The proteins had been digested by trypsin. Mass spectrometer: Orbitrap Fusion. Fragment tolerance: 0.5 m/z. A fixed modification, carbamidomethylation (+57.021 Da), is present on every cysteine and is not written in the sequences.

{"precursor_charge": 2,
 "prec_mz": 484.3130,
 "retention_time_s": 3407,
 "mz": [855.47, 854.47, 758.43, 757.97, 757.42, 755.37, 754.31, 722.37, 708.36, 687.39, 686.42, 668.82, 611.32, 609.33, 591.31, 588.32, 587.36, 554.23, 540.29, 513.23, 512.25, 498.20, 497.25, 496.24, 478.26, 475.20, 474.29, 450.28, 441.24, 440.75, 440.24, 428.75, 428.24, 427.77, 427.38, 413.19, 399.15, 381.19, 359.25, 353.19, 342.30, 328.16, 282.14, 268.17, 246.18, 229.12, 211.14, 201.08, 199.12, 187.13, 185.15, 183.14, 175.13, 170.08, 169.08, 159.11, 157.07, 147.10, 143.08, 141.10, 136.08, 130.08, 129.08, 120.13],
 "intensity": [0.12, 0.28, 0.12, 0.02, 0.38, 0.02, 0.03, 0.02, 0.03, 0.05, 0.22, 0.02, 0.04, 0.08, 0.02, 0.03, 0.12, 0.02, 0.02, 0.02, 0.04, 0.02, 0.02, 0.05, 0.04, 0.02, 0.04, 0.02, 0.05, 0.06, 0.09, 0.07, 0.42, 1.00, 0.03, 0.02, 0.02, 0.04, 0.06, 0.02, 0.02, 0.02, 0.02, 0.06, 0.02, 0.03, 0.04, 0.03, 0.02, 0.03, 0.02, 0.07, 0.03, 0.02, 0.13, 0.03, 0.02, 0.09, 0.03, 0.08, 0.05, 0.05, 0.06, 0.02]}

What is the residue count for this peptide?
A total of 9 residues.

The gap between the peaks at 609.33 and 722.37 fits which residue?
With a residue mass of 113.08, leucine or isoleucine (L/I) matches the gap of 113.04.

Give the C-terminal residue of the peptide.
That is lysine (K).

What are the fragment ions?
y1 = 147.10; y2 = 246.18; y3 = 359.25; y4 = 474.29; y5 = 587.36; y6 = 686.42; y7 = 757.42; y8 = 854.47; y8++ = 427.77; b2 = 211.14; b4 = 381.19; b6 = 609.33; b7 = 722.37; y1-H2O = 129.08; b6-H2O = 591.31; a2 = 183.14; y4 isotope = 475.20; y5 isotope = 588.32; y6 isotope = 687.39; y8 isotope = 855.47

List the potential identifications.
IPAVLDLVK
Certainty: very strong

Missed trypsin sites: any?
No site was missed.